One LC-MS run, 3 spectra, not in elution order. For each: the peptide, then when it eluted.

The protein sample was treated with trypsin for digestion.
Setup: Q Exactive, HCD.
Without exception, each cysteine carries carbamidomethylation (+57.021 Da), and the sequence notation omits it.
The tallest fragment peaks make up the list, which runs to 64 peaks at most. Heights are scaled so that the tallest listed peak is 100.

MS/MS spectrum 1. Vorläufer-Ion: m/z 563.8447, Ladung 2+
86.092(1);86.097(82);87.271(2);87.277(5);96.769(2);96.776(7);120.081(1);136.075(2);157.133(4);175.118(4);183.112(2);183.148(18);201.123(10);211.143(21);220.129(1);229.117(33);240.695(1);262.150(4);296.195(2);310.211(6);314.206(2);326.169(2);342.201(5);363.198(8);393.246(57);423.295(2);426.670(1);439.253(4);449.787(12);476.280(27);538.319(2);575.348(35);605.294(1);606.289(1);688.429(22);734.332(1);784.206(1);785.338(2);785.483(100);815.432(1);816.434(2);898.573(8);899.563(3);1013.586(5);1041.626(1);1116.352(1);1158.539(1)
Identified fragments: 86.097 is Imm-L/I | 175.118 is y1 | 183.148 is int(LP-CO) | 201.123 is a2 | 211.143 is int(LP) | 229.117 is b2 | 262.150 is y2 | 310.211 is int(PLV) | 314.206 is a3 | 326.169 is int(DLP) | 342.201 is b3 | 363.198 is y3 | 393.246 is y7(2+) | 423.295 is int(LPLV) | 439.253 is b4 | 449.787 is y8(2+) | 476.280 is y4 | 575.348 is y5 | 688.429 is y6 | 785.483 is y7 | 898.573 is y8 | 1013.586 is y9
Proposed sequence: LDLPLVLTSR [secure, 99%]
RT (min): 197.5

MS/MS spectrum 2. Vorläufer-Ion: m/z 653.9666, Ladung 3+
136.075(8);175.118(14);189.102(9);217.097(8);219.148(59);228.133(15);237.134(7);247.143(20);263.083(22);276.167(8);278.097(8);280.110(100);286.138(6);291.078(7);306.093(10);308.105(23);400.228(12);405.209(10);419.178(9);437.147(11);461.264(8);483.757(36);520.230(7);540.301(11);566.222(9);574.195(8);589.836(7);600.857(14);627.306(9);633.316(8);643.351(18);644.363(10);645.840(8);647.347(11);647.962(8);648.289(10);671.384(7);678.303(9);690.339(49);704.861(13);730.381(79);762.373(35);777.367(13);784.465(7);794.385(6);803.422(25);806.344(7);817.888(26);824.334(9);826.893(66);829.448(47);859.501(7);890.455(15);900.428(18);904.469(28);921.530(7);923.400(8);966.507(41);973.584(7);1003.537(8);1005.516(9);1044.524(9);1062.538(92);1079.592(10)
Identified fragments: 175.118 is y1 | 237.134 is int(HV) | 280.110 is a2 | 308.105 is b2 | 400.228 is y4 | 437.147 is b3 | 483.757 is y10(2+) | 540.301 is y11(2+) | 566.222 is b9(2+) | 589.836 is y12(2+) | 643.351 is y7 | 647.347 is y13(2+) | 647.962 is p-H2O(3+) | 648.289 is p-NH3(3+) | 704.861 is y14(2+) | 730.381 is y8 | 762.373 is y15(2+) | 817.888 is y16-H2O(2+) | 826.893 is y16(2+) | 829.448 is y9 | 900.428 is y17(2+) | 966.507 is y10 | 1079.592 is y11
Proposed sequence: CFEDDDVIHVSGSVGPAR [secure, 99%]
RT (min): 145.5

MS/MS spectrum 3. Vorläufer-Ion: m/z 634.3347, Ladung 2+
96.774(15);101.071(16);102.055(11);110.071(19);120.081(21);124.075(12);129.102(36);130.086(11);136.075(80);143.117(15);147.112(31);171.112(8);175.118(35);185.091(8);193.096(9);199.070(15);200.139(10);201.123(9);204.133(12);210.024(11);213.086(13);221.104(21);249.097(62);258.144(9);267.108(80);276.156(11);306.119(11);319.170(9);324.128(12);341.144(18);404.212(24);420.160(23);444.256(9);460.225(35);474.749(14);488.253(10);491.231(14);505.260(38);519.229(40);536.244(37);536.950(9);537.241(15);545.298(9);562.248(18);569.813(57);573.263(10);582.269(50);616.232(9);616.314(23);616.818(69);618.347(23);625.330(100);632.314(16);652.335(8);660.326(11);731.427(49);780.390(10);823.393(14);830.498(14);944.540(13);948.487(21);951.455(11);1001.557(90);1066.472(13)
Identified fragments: 102.055 is a1 | 110.071 is Imm-H | 129.102 is y1-H2O | 130.086 is y1-NH3 | 147.112 is y1 | 249.097 is b2-H2O | 258.144 is y2-H2O | 267.108 is b2 | 276.156 is y2 | 306.119 is b3-H2O | 324.128 is b3 | 404.212 is y4 | 420.160 is b4-H2O | 488.253 is b10-NH3(2+) | 505.260 is y5 | 519.229 is b5-H2O | 537.241 is b5 | 569.813 is y11(2+) | 618.347 is y6 | 625.330 is p-H2O(2+) | 632.314 is b6-H2O | 731.427 is y7 | 830.498 is y8 | 944.540 is y9 | 1001.557 is y10
Proposed sequence: EHGNVLLTGAEK [secure, 99%]
RT (min): 88.3